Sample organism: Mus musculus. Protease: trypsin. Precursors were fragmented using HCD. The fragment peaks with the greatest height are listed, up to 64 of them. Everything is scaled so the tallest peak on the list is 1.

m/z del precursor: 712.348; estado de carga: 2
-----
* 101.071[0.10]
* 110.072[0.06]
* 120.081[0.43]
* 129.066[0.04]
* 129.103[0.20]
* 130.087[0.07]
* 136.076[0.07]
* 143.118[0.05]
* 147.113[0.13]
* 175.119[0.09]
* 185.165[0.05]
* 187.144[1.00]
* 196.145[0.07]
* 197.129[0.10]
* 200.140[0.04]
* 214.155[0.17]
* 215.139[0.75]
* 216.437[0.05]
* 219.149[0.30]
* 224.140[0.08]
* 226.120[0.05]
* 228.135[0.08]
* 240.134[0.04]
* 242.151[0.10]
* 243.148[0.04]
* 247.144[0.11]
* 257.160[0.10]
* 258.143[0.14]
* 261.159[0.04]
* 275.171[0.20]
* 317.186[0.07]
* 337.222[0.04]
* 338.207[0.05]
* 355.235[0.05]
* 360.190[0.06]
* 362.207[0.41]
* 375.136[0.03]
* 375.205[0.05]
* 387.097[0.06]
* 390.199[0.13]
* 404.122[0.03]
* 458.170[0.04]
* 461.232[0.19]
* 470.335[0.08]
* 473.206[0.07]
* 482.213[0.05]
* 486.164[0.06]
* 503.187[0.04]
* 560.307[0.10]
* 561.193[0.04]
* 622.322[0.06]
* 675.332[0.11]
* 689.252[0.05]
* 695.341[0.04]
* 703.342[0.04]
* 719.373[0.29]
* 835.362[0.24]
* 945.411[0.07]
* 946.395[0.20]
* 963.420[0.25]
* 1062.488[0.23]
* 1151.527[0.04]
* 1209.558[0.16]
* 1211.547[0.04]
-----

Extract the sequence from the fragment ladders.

Neutral precursor mass: 1422.681 Da, from m/z 712.348 at charge 2+.

y series from the C-terminal end, starting value H2O + H+ (19.018):
y1 147.113: +128.095 = K
y2 275.171: +128.058 = Q
y3 390.199: +115.028 = D
y4 461.232: +71.033 = A
y5 560.307: +99.075 = V
y6 675.332: +115.025 = D
y7 835.362: +160.030 = C(+57.02)
y8 963.420: +128.058 = Q
y9 1062.488: +99.068 = V
y10 1209.558: +147.070 = F
Delta mass, final y ion to intact peptide (MH+): 214.13 = a gap consistent with L/I + T

Beginning at a proton (1.007), read the b ions from the N-terminus:
b2 215.139: +214.132 = a gap consistent with L/I + T
b3 362.207: +147.068 = F

So far the sequence reads [gap 214.132]FVQC(cam)DVADQK, with masses in place of the unread parts.

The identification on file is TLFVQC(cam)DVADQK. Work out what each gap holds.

TL weighs 214.132, for the gap of 214.132.
Peptide mass: 1422.681 Da (calculated).

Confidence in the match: 99%
Annotated peaks: 101.071 -> immonium Q | 120.081 -> immonium F | 129.103 -> y1-18 | 130.087 -> y1-17 | 147.113 -> y1 | 187.144 -> a2 | 197.129 -> b2-18 | 200.140 -> VQ-28 internal | 215.139 -> b2 | 219.149 -> FV-28 internal | 228.135 -> VQ internal | 247.144 -> FV internal | 257.160 -> y2-18 | 258.143 -> y2-17 | 261.159 -> LF internal | 275.171 -> y2 | 362.207 -> b3 | 375.136 -> C(cam)DV internal | 375.205 -> FVQ internal | 390.199 -> y3 | 404.122 -> QC(cam)D internal | 461.232 -> y4 | 473.206 -> y8-18(2+) | 482.213 -> y8(2+) | 560.307 -> y5 | 675.332 -> y6 | 703.342 -> prec-18(2+) | 835.362 -> y7 | 945.411 -> y8-18 | 946.395 -> y8-17 | 963.420 -> y8 | 1062.488 -> y9 | 1209.558 -> y10